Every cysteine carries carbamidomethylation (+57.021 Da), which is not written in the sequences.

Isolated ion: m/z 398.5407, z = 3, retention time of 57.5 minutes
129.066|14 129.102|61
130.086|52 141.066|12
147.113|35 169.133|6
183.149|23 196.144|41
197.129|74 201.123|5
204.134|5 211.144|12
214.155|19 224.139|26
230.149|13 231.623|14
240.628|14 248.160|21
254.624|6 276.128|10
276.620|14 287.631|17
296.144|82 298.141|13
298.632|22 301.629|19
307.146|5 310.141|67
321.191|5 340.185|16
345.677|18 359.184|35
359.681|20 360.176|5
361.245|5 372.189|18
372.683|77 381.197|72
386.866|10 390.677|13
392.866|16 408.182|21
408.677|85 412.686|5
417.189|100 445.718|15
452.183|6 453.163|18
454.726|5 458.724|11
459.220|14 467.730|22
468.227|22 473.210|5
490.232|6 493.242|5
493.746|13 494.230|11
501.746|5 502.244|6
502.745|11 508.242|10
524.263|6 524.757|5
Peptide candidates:
1) QLPLEVDLTK, carrying a calcium ion in place of two protons (+37.947 Da) at an undetermined site, probability 35%
Marked peaks: 129.102 y1-H2O+, 130.086 y1-NH3+, 147.113 y1+, 224.139 b2-H2O+, 468.227 y8-NH3++, 467.730 y8-H2O++, 248.160 y2+, 214.155 a2+, 392.866 precursor-NH3+++, 230.149 y2-H2O+, 524.757 y9-NH3++, 321.191 b3-H2O+, 361.245 y3+

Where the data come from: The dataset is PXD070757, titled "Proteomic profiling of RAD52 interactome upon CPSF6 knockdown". The analysed material came from Homo sapiens. The sample: strain: HEK293T; material: cells; treatment: RAD52-FLAG bait; extract: anti-FLAG immunoprecipitation. The proteins had been digested by trypsin. Data were collected with HCD fragmentation on Q Exactive.